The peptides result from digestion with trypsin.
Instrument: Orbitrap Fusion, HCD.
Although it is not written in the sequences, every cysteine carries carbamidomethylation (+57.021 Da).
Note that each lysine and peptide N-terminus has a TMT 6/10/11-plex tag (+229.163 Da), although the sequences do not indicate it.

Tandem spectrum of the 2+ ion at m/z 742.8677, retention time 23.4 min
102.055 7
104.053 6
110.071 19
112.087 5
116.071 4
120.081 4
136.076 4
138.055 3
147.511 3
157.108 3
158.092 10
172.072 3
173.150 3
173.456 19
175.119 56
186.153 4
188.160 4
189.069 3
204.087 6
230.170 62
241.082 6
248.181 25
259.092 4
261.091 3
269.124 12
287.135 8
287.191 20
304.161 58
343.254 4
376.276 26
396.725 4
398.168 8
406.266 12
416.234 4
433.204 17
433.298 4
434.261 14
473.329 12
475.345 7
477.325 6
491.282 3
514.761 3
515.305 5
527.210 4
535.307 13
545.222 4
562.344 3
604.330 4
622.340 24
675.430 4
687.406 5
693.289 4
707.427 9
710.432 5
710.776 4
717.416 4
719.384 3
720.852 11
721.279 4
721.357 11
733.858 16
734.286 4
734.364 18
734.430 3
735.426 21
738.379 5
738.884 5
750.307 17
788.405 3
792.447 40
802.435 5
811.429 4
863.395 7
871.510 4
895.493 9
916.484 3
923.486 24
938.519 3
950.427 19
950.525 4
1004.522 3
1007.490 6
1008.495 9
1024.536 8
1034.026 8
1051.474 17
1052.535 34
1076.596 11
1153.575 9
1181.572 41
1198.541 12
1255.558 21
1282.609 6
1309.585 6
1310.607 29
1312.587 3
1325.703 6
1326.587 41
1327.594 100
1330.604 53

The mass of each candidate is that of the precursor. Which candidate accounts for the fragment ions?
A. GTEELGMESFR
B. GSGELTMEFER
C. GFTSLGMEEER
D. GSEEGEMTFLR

GFTSLGMEEER, choice C. Looking at matched b and y ions, we get 4 for A, 6 for B, 19 for C and 4 for D.

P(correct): 99%
Interpreted peaks: {"230.170": "intact tag", "304.161": "y2", "175.119": "y1", "1181.572": "b9", "792.447": "b6", "1052.535": "b8", "1310.607": "b10", "622.340": "b4", "923.486": "b7", "735.426": "b5", "287.191": "b1", "950.427": "y8", "734.364": "parent-H2O²⁺+i", "1051.474": "y9", "433.204": "y3", "750.307": "y6", "733.858": "parent-H2O²⁺", "434.261": "b2", "535.307": "b3", "1198.541": "y10", "406.266": "a2", "158.092": "y1-NH3", "895.493": "a7", "1153.575": "a9", "707.427": "a5", "287.135": "y2-NH3", "1024.536": "a8", "863.395": "y7", "102.055": "E immonium", "104.053": "M immonium", "241.082": "int EE-H2O", "112.087": "R-NH3 immonium", "120.081": "F immonium", "259.092": "int EE", "717.416": "b5-H2O", "693.289": "y5", "545.222": "y4-NH3", "604.330": "b4-H2O", "261.091": "int ME", "157.108": "y1-H2O", "189.069": "int GM"}